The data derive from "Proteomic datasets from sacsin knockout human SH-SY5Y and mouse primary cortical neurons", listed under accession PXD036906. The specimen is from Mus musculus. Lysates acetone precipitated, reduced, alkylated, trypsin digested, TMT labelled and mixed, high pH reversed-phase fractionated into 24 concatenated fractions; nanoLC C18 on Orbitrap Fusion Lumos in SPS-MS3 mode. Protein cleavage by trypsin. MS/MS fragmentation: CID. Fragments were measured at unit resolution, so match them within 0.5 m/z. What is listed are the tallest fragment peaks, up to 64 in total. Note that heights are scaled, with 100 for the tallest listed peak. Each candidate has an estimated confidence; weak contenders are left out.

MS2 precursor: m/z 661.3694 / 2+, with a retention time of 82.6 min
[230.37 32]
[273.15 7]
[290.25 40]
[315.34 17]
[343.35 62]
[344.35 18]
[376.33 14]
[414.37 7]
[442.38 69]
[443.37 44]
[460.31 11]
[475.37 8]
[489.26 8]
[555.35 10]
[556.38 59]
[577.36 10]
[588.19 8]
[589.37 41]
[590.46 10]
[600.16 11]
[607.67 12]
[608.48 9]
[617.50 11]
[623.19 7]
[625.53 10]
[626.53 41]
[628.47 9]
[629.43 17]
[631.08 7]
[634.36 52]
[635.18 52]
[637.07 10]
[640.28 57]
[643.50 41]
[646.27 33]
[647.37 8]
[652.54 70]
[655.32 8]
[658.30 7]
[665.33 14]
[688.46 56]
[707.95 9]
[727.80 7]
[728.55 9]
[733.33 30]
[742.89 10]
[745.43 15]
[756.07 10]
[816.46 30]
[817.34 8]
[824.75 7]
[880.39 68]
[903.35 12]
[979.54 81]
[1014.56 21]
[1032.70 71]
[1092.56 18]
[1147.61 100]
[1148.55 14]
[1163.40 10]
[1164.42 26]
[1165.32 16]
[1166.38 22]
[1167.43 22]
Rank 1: (tmt)-LVFVGASEDR 99%
Modified residues: a TMT 6/10/11-plex tag on the N-terminus | Chemical formula: C56[13C]4H97N14[15N]O18 | Calculated monoisotopic mass: 1320.7241 Da | Bonds covered: 8 of 9 | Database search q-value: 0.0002 | From protein: Peroxisomal ATPase PEX6 (Pex6, Q99LC9)
Matched peaks: 273.15 y(2)-NH3, 290.25 y(2), 315.34 a(1), 343.35 b(1), 414.37 a(2), 442.38 b(2), 489.26 y(4)-NH3, 577.36 y(5), 589.37 b(3), 590.46 b(3)+i, 634.36 y(6), 652.54 precursor-H2O²⁺, 688.46 b(4), 733.33 y(7), 745.43 b(5), 816.46 b(6), 817.34 b(6)+i, 880.39 y(8), 979.54 y(9), 1014.56 b(8)-H2O, 1032.70 b(8), 1147.61 b(9), 1148.55 b(9)+i